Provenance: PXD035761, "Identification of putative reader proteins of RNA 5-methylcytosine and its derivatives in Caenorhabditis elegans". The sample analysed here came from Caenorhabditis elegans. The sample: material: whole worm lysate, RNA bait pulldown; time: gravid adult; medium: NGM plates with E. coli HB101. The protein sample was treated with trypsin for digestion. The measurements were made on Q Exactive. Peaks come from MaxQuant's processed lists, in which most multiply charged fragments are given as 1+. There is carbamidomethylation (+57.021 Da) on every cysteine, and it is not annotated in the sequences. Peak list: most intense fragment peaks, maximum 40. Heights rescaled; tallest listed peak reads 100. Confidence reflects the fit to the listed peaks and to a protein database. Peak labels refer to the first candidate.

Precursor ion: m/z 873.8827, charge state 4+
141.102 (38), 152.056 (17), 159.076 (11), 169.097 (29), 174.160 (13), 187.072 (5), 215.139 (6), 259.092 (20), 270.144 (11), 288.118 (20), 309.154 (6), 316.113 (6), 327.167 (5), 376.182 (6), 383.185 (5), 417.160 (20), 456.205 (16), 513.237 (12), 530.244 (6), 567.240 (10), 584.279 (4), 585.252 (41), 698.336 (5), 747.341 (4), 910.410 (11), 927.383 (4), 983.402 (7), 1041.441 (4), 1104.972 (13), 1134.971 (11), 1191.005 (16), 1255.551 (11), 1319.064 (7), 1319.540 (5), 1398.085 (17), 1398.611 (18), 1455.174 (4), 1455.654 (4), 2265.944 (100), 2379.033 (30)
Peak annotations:
y3 +NDK 376.182
y4 +H 513.237
y5 +A 584.279
y6 +Y 747.341
y7 +Y 910.410
y20++ 1104.972
y21 +G 2265.944
y22 +L 2379.033
y24++ +EE 1319.064
y26++ +SA 1398.085
b2 +(+26)-AA 169.097
b3 +T 270.144
b4 +G 327.167
b5 +E 456.205
b6 +E 585.252
b7 +I 698.336
b4-H2O 309.154
b6-H2O 567.240
a2 141.102
internal TG 159.076
internal GE 187.072
internal EE 259.092
internal TGE 288.118
internal GEE 316.113
internal TGEE 417.160
Candidates:
  (+26)-AATGEEISAEELGGADLHCGESGVTDYYAHNDK (confidence 0.40)
Measured neutral mass: 3491.502 Da